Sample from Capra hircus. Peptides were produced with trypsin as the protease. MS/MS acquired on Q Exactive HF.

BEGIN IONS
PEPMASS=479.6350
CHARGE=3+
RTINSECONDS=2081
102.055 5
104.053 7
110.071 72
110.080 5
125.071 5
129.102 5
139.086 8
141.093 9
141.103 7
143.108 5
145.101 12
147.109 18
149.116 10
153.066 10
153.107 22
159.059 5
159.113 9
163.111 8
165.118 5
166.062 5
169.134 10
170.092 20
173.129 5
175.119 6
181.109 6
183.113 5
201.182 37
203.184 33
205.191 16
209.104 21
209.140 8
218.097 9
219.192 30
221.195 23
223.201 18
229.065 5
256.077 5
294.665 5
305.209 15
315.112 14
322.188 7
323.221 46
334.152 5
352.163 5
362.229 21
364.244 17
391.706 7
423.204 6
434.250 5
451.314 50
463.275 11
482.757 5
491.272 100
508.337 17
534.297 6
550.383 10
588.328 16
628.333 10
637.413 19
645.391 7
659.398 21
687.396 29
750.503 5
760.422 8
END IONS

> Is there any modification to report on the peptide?
Yes, namely an iTRAQ 8-plex tag on the N-terminus and an iTRAQ 8-plex tag on K8.

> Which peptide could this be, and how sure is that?
[iTRAQ8plex]-GEPVISVK[iTRAQ8plex] (0.99)

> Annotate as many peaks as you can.
m/z 102.055: E immonium
m/z 305.209: tag ion
m/z 362.229: b_1
m/z 451.314: y_1
m/z 463.275: a_2
m/z 491.272: b_2
m/z 550.383: y_2
m/z 588.328: b_3
m/z 637.413: y_3
m/z 659.398: a_4
m/z 687.396: b_4
m/z 750.503: y_4